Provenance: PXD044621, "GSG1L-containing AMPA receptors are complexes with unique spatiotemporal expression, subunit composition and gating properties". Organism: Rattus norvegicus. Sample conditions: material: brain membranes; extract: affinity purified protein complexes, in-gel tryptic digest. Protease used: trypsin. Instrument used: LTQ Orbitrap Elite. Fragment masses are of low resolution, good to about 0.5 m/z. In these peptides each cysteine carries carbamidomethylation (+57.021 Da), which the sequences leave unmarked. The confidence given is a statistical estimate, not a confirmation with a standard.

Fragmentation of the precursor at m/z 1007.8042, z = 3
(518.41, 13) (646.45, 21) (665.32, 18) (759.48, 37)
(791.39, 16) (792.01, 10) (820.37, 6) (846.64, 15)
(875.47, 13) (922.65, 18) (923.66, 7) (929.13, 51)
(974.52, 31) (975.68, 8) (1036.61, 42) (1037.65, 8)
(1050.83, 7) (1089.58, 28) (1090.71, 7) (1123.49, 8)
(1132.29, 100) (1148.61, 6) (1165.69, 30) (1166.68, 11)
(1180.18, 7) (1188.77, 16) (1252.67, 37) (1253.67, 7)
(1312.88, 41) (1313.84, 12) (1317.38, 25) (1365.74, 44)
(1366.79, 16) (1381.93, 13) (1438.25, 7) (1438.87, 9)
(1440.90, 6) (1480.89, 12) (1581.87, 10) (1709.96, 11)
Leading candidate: (+27.99)-DDSYRPIVDYIDTQFENYLQEELK
Conf.: 0.35
Lower-ranked matches: DDS(+27.99)YRPIVDYIDTQFENYLQEELK (confidence 0.30); anything else (confidence 0.35)
The doubt is over which residue is modified.
Neutral mass: 3020.391 Da
Peak annotations, taking the likeliest candidate: 518.41 y4, 646.45 y5, 759.48 y6, 922.65 y7, 1036.61 y8, 1165.69 y9, 1312.88 y10, 1440.90 y11, 665.32 b5, 875.47 b7, 974.52 b8, 1089.58 b9, 1365.74 b11, 1480.89 b12, 1581.87 b13, 791.39 b13++, 1709.96 b14, 929.13 b15++, 1050.83 b17++, 1132.29 b18++, 1188.77 b19++, 1317.38 b21++, 1381.93 b22++, 1438.25 b23++, 1148.61 y9-NH3, 846.64 b14-H2O++, 1252.67 b10 or b20++, 923.66 y7 M+1, 975.68 b8 M+1, 1037.65 y8 M+1, 1090.71 b9 M+1, 1166.68 y9 M+1, 1313.84 y10 M+1, 1366.79 b11 M+1